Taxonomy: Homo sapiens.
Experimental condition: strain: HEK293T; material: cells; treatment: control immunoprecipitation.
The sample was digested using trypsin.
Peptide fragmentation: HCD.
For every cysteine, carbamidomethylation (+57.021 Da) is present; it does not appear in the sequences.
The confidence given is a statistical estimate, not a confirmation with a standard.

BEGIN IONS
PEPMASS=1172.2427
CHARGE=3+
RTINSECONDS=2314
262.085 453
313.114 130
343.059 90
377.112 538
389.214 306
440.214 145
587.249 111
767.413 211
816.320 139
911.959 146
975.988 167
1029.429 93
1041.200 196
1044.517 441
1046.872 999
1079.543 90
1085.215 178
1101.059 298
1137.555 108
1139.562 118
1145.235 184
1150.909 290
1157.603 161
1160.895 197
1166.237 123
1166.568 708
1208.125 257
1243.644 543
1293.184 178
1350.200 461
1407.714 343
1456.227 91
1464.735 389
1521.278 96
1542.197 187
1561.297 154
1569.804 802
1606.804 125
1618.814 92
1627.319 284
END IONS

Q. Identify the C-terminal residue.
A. Arginine, R.

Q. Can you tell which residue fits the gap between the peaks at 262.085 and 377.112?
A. Measured gap 115.027 versus residue mass 115.027: a match to aspartate (D).

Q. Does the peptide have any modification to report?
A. Yes. To be listed: oxidation on M2.

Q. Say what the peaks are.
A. 389.214: y3 | 767.413: y12++ | 911.959: y15++ | 975.988: y16++ | 1044.517: y17++ | 1101.059: y18++ | 1157.603: y19++ | 1208.125: y20++ | 1243.644: y21++ | 1293.184: y22++ | 1350.200: y23++ | 1407.714: y24++ | 1464.735: y25++ | 1521.278: y26++ | 1569.804: y27++ | 1046.872: y27+++ | 1627.319: y28++ | 1085.215: y28+++ | 262.085: b2 | 377.112: b3 | 587.249: b5 | 816.320: b7 | 1029.429: b9 | 1456.227: y25-NH3++ | 1561.297: y27-NH3++ | 1618.814: y28-NH3++ | 313.114: b3-CH4SO | 1150.909: precursor-CH4SO+++ | 1166.237: precursor-H2O+++ | 1166.568: precursor-NH3+++ | 440.214: internal DPLN

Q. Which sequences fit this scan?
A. NM[Oxidation]DPLNDNVATLLHQSSDRFVAELWKDVDR
Est. probability: 0.99